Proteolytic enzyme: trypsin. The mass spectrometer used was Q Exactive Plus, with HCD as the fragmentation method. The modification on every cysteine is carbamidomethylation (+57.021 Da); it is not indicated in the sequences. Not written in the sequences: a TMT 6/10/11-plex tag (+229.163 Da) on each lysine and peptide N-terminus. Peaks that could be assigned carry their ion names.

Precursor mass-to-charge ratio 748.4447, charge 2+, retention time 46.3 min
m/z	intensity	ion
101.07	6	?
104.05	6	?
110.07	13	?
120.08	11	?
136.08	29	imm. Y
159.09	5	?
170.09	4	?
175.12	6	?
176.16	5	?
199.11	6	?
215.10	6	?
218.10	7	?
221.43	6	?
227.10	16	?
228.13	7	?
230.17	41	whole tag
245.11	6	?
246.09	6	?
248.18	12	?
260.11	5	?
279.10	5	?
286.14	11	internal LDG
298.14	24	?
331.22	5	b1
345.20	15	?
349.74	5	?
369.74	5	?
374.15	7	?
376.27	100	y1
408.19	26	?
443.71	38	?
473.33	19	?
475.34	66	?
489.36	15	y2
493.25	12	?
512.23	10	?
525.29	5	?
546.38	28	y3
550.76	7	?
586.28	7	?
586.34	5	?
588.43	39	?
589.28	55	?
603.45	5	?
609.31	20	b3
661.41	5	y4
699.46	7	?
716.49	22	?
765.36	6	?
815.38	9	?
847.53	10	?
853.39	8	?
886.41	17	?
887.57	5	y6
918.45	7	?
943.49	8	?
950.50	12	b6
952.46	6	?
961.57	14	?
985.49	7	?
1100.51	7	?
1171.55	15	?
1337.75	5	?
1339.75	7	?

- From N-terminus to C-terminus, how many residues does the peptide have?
  9 residues in total.

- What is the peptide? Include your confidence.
  TYDILDGIK
How sure: 99%